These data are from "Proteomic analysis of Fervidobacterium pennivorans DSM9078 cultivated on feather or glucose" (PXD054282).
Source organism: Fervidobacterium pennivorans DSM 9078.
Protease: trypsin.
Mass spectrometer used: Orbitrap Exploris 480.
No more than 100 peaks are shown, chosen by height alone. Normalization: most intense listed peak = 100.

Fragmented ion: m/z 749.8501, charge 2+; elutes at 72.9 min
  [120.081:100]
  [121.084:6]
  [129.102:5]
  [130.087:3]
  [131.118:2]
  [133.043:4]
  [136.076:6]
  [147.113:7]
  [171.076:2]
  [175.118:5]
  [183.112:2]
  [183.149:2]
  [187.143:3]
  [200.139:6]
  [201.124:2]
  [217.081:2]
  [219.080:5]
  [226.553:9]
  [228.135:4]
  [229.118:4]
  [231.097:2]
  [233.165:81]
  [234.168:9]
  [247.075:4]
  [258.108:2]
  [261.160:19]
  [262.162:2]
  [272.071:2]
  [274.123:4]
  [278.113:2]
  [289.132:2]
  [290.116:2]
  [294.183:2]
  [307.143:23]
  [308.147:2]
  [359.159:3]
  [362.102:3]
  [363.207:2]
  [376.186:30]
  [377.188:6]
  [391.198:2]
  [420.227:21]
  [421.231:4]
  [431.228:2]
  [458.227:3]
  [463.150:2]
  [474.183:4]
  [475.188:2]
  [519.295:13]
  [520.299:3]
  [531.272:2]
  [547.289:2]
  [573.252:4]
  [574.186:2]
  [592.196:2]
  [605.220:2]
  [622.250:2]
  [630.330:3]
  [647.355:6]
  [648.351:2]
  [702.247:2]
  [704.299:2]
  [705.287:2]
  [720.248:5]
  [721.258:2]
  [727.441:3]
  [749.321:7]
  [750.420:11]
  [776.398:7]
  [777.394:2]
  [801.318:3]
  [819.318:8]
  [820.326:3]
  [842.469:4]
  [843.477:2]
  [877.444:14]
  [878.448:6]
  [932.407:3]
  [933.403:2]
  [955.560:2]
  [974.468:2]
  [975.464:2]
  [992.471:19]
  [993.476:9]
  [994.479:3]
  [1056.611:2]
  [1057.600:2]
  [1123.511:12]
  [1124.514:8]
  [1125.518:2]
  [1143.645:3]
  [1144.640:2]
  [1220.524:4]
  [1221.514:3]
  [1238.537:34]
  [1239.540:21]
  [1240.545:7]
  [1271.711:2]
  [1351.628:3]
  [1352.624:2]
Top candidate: FLDMDTEQVLC[Carbamidomethyl]K - confident, 99%
Calculated mass: 1497.6844 Da
Intensity explained: 81%
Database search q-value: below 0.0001
Source protein: Acetate kinase (ackA, H9UAT5)
Protein positions: 17-28
Organism: Fervidobacterium pennivorans
Precursor neutral mass: 1497.686 Da
Fragment annotation: y1 (147.11), y2 (307.14), y3 (420.23), y4 (519.30), y5 (647.36), y6 (776.40), y7 (877.44), y8 (992.47), y9 (1123.51), y10 (1238.54), y11 (1351.63), b2 (261.16), b3 (376.19), b5 (622.25), y1-18 (129.10), y1-17 (130.09), y2-18 (289.13), y2-17 (290.12), y5-17 (630.33), y8-18 (974.47), y10-18 (1220.52), b6-18 (705.29), a2 (233.17), internal QV-28 (200.14), internal LD-28 (201.12), internal DT (217.08), internal DM-28 (219.08), internal QV (228.14), internal LD (229.12), internal TE (231.10), internal DM (247.08), internal EQ (258.11), internal LC[Carbamidomethyl] (274.12), internal TEQ (359.16), internal DMD (362.10), internal TEQV (458.23), internal DMDT (463.15), internal DTEQ (474.18), internal LDMD (475.19), immonium F (120.08), immonium C(cam) (133.04), immonium F+i (121.08), a2+i (234.17), b2+i (262.16), y2+i (308.15), b3+i (377.19), y3+i (421.23), y4+i (520.30), y7+i (878.45), y8-18+i (975.46), y8+i (993.48), y8+2i (994.48), y9+i (1124.51), y9+2i (1125.52), y10+i (1239.54), y10+2i (1240.55), y11+i (1352.62)